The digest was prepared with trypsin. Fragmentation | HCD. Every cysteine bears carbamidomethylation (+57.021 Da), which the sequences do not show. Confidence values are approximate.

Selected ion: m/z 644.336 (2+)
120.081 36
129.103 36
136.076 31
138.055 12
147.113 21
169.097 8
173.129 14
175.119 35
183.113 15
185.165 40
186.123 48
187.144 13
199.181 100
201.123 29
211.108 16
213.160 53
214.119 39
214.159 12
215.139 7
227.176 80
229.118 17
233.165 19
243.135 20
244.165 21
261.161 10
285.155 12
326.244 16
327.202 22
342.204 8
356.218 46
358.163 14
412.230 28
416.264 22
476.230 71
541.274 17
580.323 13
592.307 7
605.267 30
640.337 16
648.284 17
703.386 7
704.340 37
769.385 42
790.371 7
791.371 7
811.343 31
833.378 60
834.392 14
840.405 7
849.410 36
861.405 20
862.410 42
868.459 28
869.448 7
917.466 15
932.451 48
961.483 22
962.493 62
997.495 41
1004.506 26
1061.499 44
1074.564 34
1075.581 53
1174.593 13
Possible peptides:
1. LLEVEVEPGM[Oxidation]R 65%
2. LLEVEVEP[Oxidation]GMR 35%
The doubt is over which residue is modified.
From protein: DnaJ-like subfamily B member 11 (Dnajb11, A0A2B4SK59) | Protein positions: 209-219 | Observed mass: 1286.657 Da
Annotated peaks, assuming the first: 175.119 (y1), 199.181 (a2), 227.176 (b2), 342.204 (int LEV), 356.218 (b3), 358.163 (int EVE), 412.230 (y4-64), 476.230 (y4), 541.274 (y5-64), 605.267 (y5), 640.337 (y6-64), 704.340 (y6), 769.385 (y7-64), 833.378 (y7), 932.451 (y8), 997.495 (y9-64), 1061.499 (y9)